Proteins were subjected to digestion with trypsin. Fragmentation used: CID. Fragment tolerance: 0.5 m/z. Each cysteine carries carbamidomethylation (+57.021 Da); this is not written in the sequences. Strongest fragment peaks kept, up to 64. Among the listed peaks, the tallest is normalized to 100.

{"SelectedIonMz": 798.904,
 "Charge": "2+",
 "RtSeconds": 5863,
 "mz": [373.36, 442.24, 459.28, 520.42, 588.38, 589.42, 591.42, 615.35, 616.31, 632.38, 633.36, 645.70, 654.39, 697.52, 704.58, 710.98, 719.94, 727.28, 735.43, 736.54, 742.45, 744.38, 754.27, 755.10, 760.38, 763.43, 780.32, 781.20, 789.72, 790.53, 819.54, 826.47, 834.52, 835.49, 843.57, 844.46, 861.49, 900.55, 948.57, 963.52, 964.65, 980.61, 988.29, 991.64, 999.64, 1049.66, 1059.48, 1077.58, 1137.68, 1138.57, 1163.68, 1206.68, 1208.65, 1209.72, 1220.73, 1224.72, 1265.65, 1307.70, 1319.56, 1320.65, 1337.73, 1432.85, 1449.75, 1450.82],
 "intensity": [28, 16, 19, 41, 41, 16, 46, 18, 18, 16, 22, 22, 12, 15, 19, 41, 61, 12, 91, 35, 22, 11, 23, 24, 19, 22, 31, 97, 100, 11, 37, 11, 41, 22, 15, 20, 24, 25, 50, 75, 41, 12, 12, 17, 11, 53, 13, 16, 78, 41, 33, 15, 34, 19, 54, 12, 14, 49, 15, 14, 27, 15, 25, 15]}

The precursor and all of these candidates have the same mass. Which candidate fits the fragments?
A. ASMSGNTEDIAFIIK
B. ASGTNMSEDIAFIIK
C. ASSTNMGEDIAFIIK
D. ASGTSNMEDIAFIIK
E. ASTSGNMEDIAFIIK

Best fit: A

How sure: confident
Peak labels: 373.36 is y3, 520.42 is y4, 591.42 is y5, 632.38 is b7-NH3, 654.39 is y12^2, 704.58 is y6, 719.94 is y13^2, 760.38 is b8-H2O, 763.43 is y14^2, 789.72 is p-H2O^2, 819.54 is y7, 948.57 is y8, 1049.66 is y9, 1059.48 is b11-H2O, 1077.58 is b11, 1163.68 is y10, 1220.73 is y11, 1224.72 is b12, 1307.70 is y12, 1319.56 is b13-H2O, 1337.73 is b13